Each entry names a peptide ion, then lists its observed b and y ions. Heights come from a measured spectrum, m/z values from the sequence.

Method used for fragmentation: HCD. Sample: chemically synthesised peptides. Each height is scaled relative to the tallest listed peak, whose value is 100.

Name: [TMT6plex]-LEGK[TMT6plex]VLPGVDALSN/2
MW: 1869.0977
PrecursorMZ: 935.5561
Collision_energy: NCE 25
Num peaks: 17
220.09 4 y2
333.18 3 y3
343.25 3 b1
404.21 2 y4
472.30 6 b2
598.39 2 b7++
626.91 3 b8++
676.44 15 b9++
733.95 68 b10++
769.47 44 b11++
772.38 43 y8
826.01 100 b12++
869.53 68 b13++
885.47 7 y9
985.64 10 b5
1098.73 34 b6
1398.82 2 y12

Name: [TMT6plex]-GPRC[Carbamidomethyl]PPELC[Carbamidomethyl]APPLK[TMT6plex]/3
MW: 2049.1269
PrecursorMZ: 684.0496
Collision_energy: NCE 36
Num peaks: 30
270.68 8 b3++
287.19 4 b1
293.71 25 y3++
342.24 67 y4++
350.69 7 b4++
376.28 37 y1
399.22 4 b5++
447.74 4 b6++
489.36 17 y2
512.27 40 b7++
540.35 4 b3
568.81 16 b8++
586.41 77 y3
648.82 68 b9++
675.89 4 y10++
683.47 100 y4
700.38 4 b4
732.87 5 b11++
754.50 15 y5
781.39 1 b12++
837.94 2 b13++
882.48 2 y13++
914.53 8 y6
1023.52 14 b7
1027.62 4 y7
1136.61 8 b8
1156.66 1 y8
1253.71 2 y9
1296.64 6 b9
1367.68 18 b10

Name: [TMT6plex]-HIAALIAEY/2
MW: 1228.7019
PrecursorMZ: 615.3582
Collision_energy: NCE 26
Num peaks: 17
182.08 14 y1
311.12 10 y2
311.70 28 b4++
367.23 4 b1
368.24 100 b5++
382.16 10 y3
424.78 77 b6++
460.30 59 b7++
480.31 6 b2
495.24 3 y4
524.82 23 b8++
551.35 10 b3
622.39 40 b4
735.47 98 b5
848.56 53 b6
919.59 36 b7
1048.64 9 b8

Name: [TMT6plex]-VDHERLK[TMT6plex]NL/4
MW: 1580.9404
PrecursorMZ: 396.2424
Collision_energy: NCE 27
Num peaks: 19
132.10 12 y1
246.14 3 y2
289.49 5 b5+++
291.17 20 b3++
329.24 12 b1
355.69 5 b4++
380.23 50 y7+++
418.58 3 y8+++
433.74 3 b5++
436.80 25 y5++
444.27 87 b2
446.27 33 b7+++
484.29 97 b8+++
501.32 100 y6++
569.85 12 y7++
581.32 3 b3
603.40 3 y3
627.36 5 y8++
716.49 2 y4

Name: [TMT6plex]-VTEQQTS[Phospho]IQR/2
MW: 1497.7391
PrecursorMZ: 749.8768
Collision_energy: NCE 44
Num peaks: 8
175.12 100 y1
303.18 19 y2
329.24 68 b1
416.26 19 y3
430.29 38 b2
559.33 66 b3
687.39 56 b4
815.45 30 b5

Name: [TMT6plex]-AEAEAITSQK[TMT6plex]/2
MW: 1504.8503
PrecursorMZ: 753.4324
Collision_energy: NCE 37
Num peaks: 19
301.21 44 b1
376.28 63 y1
430.25 79 b2
501.29 41 b3
504.33 32 y2
591.37 51 y3
603.33 4 y9++
630.33 82 b4
692.41 88 y4
701.37 100 b5
805.50 32 y5
814.45 76 b6
876.54 40 y6
915.50 34 b7
1002.53 10 b8
1005.58 25 y7
1076.61 30 y8
1130.59 8 b9
1205.66 24 y9

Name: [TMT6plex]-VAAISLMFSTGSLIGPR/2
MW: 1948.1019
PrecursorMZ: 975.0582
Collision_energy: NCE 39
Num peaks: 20
175.12 14 y1
272.17 10 y2
329.19 12 y3
329.24 73 b1
400.28 68 b2
442.28 10 y4
471.31 100 b3
584.40 36 b4
671.43 38 b5
784.51 35 b6
887.49 13 y9
915.55 20 b7
1034.56 19 y10
1062.62 8 b8
1165.60 30 y11
1278.69 27 y12
1365.72 45 y13
1478.80 17 y14
1549.84 17 y15
1620.88 31 y16

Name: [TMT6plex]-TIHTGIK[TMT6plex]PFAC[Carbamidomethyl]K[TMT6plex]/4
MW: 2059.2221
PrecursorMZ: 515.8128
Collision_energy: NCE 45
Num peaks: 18
268.66 2 y2++
291.18 25 b3++
331.22 78 b1
341.71 10 b4++
370.22 13 b5++
376.28 25 y1
403.93 1 b7+++
444.30 100 b2
536.31 29 y2
581.36 13 b3
604.86 7 y6++
607.34 29 y3
682.41 3 b4
689.92 4 y8++
739.43 6 b5
740.44 4 y9++
754.41 14 y4
851.46 29 y5

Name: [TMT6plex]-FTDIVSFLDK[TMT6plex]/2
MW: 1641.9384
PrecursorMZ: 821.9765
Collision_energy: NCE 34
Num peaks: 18
376.28 100 y1
377.24 22 b1
478.29 13 b2
491.30 17 y2
593.31 80 b3
604.39 15 y3
706.40 28 b4
751.46 11 y4
805.47 33 b5
838.49 35 y5
892.50 11 b6
937.56 20 y6
1039.57 7 b7
1050.64 28 y7
1152.65 7 b8
1165.67 4 y8
1266.71 13 y9
1267.68 22 b9

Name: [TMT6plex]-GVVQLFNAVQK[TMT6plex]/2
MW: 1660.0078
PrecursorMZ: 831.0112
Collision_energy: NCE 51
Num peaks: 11
287.19 100 b1
376.28 15 y1
386.26 93 b2
485.33 48 b3
504.33 7 y2
603.40 2 y3
613.39 44 b4
674.44 1 y4
726.47 9 b5
873.54 2 b6
987.58 2 b7

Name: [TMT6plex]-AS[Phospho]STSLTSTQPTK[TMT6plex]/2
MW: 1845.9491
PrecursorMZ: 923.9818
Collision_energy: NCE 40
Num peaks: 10
301.21 33 b1
376.28 55 y1
468.21 3 b2
477.32 11 y2
574.38 100 y3
702.43 8 y4
803.48 6 y5
890.51 8 y6
991.56 6 y7
1191.68 2 y9

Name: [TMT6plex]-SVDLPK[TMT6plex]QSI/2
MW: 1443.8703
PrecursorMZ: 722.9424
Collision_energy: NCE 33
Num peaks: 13
317.20 20 b1
416.27 14 b2
531.30 100 b3
549.85 19 b6++
613.88 34 b7++
644.38 37 b4
657.40 27 b8++
704.45 4 y4
741.43 2 b5
801.50 44 y5
914.59 38 y6
1029.61 9 y7
1128.68 5 y8

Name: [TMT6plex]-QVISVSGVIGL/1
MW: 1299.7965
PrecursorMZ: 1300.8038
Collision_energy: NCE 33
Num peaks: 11
358.23 53 b1
457.30 80 b2
570.38 87 b3
657.41 81 b4
731.43 3 y8
756.48 53 b5
843.51 45 b6
900.54 65 b7
999.60 100 b8
1112.69 45 b9
1169.71 15 b10

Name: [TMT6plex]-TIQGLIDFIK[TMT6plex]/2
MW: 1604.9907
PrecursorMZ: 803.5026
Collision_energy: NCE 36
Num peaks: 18
331.22 51 b1
376.28 75 y1
444.30 46 b2
489.36 27 y2
572.36 43 b3
629.38 29 b4
636.43 100 y3
742.47 46 b5
751.46 44 y4
855.55 29 b6
864.54 29 y5
970.58 88 b7
977.62 11 y6
1034.64 39 y7
1117.65 28 b8
1162.70 24 y8
1230.73 20 b9
1275.79 17 y9